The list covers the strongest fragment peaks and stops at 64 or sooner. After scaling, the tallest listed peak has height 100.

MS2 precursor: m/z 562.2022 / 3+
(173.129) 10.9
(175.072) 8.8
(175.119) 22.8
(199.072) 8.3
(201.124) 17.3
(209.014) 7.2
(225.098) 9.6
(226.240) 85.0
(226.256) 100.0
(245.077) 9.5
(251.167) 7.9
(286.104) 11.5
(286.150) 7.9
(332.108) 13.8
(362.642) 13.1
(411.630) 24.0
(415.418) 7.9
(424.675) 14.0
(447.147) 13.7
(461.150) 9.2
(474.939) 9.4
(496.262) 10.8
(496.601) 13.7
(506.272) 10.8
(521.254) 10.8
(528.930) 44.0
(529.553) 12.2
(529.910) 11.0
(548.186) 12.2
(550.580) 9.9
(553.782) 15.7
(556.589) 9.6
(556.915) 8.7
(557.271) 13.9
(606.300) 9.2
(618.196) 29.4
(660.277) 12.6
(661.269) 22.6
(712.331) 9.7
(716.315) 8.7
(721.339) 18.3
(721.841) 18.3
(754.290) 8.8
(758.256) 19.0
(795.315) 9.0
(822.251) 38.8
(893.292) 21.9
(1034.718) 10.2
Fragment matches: {"y1 +R": 175.119, "y4 +DM(ox)T(ph)": 618.196, "y6 +GM(ox)": 822.251, "y6 2+": 411.630, "y7 +A": 893.292, "y7 2+": 447.147, "b2 +IS": 201.124, "b6": 661.269, "y6-CH4SO": 758.256, "y6-H3PO4 2+": 362.642, "y7-H3PO4": 795.315, "a2": 173.129, "int. SED": 332.108, "int. SEDE": 461.150}
Ranked matches: {"ISSEDEMAGM(ox)DM(ox)T(ph)R": "strong"}
PTMs: oxidation on M10, oxidation on M12 and phosphorylation on T13; Elemental formula: C60H102N17O31PS3; Error: +1.2 ppm; Backbone bonds with an ion: 6 of 13; Protein: Ammonium transporter 1 member 1 (AMT1-1, P54144); Taxon: Arabidopsis thaliana; Order not fixed by the main ion series: I1-S2, S3-E6, G9-M10, D11-T13

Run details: Sample organism: Arabidopsis thaliana. The sample was digested using trypsin. Tandem mass spectra were obtained on Q Exactive by means of HCD fragmentation.